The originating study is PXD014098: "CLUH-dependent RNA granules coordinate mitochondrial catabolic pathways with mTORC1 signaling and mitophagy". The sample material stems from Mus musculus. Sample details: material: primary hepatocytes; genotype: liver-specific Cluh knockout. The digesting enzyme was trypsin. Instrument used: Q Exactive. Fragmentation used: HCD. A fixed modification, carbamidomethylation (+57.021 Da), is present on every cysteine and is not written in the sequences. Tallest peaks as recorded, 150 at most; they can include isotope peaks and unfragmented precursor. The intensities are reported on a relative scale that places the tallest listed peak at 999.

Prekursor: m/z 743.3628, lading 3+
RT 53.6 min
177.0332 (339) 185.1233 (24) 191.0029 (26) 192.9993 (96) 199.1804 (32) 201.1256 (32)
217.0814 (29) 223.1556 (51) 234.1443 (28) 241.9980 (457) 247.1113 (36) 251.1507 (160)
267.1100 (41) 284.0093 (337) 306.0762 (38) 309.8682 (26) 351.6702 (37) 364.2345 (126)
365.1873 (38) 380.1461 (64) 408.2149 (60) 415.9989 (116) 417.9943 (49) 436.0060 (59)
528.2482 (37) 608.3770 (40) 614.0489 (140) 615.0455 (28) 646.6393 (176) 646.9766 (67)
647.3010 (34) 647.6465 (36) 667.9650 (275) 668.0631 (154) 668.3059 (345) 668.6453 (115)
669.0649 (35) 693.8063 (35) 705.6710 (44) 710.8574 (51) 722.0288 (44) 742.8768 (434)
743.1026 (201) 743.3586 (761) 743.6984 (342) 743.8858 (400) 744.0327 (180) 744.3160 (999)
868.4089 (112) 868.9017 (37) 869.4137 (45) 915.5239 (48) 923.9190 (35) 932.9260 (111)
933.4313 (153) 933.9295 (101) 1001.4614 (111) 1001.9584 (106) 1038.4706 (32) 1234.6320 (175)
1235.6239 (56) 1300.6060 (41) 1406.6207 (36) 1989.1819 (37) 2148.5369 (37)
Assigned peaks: y3+ (365.1873), y16++ (868.4089), y17++ (932.9260), y18++ (1001.4614), y19+++ (705.6710), b3+ (364.2345), b8++ (408.2149), y2-NH3+ (201.1256), y17-H2O++ (923.9190), a2+ (199.1804), prec-CH4SO+++ (722.0288), y17++ M+1 (933.4313), y17++ M+2 (933.9295), y18++ M+1 (1001.9584)
Leading candidate: LIHEGGAHIYVCGDARNM[Oxidation]AK [fairly confident, 90%]
Modified residues: oxidation on M18
Chemical formula: C94H150N30O29S2
Intensity explained: 13%
Backbone bonds with an ion: 6 of 19
From protein: NADPH--cytochrome P450 reductase (Por, P37040)
Taxon: Mus musculus
Stretches of unproven order: G5-H8, I9-N17, M18-K20